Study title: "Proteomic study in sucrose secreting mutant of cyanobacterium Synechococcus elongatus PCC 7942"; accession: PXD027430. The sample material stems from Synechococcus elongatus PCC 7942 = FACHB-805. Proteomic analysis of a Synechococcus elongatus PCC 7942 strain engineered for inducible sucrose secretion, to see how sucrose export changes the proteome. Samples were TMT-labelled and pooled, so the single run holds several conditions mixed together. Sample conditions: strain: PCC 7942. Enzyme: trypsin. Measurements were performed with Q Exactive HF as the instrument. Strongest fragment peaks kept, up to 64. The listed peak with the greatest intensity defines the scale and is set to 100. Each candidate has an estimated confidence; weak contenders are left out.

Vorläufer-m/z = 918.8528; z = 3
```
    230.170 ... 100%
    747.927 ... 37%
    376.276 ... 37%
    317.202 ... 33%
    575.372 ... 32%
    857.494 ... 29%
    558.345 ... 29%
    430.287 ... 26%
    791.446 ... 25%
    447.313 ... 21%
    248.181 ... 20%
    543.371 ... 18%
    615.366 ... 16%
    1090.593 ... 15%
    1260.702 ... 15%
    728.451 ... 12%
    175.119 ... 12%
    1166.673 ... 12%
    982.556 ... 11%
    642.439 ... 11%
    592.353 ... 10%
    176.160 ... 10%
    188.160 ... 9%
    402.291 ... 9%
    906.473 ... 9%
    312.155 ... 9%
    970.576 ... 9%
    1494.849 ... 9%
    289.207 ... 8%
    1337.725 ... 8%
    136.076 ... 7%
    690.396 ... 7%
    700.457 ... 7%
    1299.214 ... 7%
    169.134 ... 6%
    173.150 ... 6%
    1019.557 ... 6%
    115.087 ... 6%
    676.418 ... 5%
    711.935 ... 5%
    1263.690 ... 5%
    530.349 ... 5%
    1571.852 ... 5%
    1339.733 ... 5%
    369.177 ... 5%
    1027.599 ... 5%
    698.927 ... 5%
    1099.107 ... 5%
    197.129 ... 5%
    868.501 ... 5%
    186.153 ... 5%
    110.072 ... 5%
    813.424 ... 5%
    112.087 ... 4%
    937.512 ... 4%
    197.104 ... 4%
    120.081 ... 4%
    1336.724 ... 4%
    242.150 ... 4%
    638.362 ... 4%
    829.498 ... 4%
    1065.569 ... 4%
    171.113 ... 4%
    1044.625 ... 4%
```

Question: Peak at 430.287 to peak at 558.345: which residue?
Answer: The match is glutamine (Q): gap 128.058, residue mass 128.059.

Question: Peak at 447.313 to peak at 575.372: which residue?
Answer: The observed gap, 128.059, agrees with the residue mass of glutamine (Q), 128.059.

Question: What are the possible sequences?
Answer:
1) [+229.1629]-SLQGLEIGRPVDGLALDTDQAK[+229.1629] 0.99

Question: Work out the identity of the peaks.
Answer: 376.276 -> y(1), 447.313 -> y(2), 575.372 -> y(3), 690.396 -> y(4), 791.446 -> y(5), 906.473 -> y(6), 1019.557 -> y(7), 1090.593 -> y(8), 1260.702 -> y(10), 1571.852 -> y(13), 1099.107 -> y(19)++, 317.202 -> b(1), 430.287 -> b(2), 558.345 -> b(3), 615.366 -> b(4), 728.451 -> b(5), 857.494 -> b(6), 970.576 -> b(7), 1027.599 -> b(8), 592.353 -> b(9)++, 1494.849 -> b(12), 747.927 -> b(12)++, 868.501 -> b(15)++, 982.556 -> b(17)++, 1166.673 -> b(9)-NH3, 289.207 -> a(1), 402.291 -> a(2), 530.349 -> a(3), 700.457 -> a(5), 829.498 -> a(6), 169.134 -> int PV-CO, 171.113 -> int GL, 197.129 -> int PV, 242.150 -> int LQ, 312.155 -> int PVD, 369.177 -> int PVDG, 112.087 -> imm R-NH3, 230.170 -> cleaved tag